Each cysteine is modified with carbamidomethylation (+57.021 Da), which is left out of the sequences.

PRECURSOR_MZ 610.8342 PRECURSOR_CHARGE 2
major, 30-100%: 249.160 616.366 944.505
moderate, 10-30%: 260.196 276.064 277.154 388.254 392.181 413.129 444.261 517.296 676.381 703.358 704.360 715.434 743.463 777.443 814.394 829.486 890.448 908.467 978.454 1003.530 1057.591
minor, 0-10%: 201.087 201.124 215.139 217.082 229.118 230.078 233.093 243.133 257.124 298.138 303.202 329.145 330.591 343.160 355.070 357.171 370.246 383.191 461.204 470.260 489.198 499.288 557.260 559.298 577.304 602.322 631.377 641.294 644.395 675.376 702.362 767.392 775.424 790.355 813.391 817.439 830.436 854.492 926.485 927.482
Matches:
1) YLN[Deamidated]NVVEQLK	99%
Modified residues: deamidation on N3
Error: +7.4 ppm
Bond coverage: 8 of 9
Source protein: Mitotic spindle assembly checkpoint protein MAD2A (MAD2L1, Q13257)
Residues: 64-73
Peak labels: 944.505 [y8], 249.160 [a2], 616.366 [y5], 517.296 [y4], 277.154 [b2], 1057.591 [y9], 715.434 [y6], 704.360 [b6], 392.181 [b3], 260.196 [y2], 388.254 [y3], 329.145 [N[Deamidated]NV internal], 201.124 [LN[Deamidated]-28 internal], 470.260 [VEQL internal], 927.482 [y8-17], 926.485 [y8-18], 370.246 [y3-18], 499.288 [y4-18], 230.078 [N[Deamidated]N internal], 489.198 [b4-17], 229.118 [LN[Deamidated] internal], 343.160 [LN[Deamidated]N internal]

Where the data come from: This sample is of Homo sapiens origin. Enzyme: trypsin. The method of fragmentation was HCD.